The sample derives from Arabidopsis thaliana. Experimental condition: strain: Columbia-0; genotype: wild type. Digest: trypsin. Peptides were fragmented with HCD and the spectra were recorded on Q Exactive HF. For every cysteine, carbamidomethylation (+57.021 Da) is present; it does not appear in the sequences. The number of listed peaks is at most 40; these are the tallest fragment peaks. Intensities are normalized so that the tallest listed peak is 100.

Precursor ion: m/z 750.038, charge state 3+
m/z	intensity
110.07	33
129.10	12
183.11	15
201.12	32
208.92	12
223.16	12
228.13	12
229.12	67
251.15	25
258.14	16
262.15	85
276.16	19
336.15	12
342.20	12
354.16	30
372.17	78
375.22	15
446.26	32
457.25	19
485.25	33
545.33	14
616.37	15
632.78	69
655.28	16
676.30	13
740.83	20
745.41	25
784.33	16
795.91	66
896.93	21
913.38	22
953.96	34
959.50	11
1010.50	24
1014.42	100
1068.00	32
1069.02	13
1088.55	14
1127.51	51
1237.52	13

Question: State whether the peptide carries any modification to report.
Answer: The answer is no.

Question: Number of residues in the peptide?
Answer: 20 residues long.

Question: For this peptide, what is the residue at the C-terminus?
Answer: K (lysine).

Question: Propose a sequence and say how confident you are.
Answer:
#1 IDLNSDPYNKEDVEAVAVEK [99%]

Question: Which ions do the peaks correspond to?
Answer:
276.16: y2
375.22: y3
446.26: y4
545.33: y5
616.37: y6
745.41: y7
959.50: y9
1088.55: y10
795.91: y14^2
896.93: y16^2
953.96: y17^2
1010.50: y18^2
1068.00: y19^2
229.12: b2
342.20: b3
129.10: y1-18
258.14: y2-18
201.12: a2
Probable second peptide in the scan: FSHLTEEMFDSR, charge 2, m/z 749.84; its peaks: y2 262.15, b3 372.17, b4 485.25, y5 655.28, y6 784.33, y7 913.38, y8 1014.42, y9 1127.51, b10 1237.52